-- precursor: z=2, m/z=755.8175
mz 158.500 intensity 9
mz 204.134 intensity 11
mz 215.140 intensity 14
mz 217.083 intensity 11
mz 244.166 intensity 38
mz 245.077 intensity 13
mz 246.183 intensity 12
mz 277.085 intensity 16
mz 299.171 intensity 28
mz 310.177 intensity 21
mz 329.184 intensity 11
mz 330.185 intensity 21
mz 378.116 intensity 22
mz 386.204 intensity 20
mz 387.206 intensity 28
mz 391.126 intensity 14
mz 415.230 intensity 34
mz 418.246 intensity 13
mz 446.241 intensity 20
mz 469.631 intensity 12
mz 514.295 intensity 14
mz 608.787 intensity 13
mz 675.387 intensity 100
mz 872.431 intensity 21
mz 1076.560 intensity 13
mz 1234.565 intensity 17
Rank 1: M(ox)ENTM(ox)GDWVGNPK
Confidence in the match: confident
Calculated monoisotopic mass: 1509.6228 Da
Precursor mass error: -1.6 ppm
Bonds covered: 6 of 12
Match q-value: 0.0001
Protein match: Outer membrane protein c (oprC, O66812)
Position in protein: 455-467
Organism: Aquifex aeolicus
Fragment annotation: y2 = 244.166, y4 = 415.230, y8 = 872.431, y11 = 1234.565, b2 = 277.085, y5 = 514.295, b3 = 391.126

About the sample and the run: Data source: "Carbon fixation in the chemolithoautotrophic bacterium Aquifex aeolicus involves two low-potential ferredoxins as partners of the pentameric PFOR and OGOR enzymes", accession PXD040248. Organism: Aquifex aeolicus. Conditions of this sample: strain: VF5; material: cells; medium: SME mineral medium with thiosulfate under H2/CO2; time: late exponential phase; extract: total protein extract (5% SDS), S-Trap digestion. Digestion: trypsin. Instrument used: Q Exactive. Fragmentation used: HCD.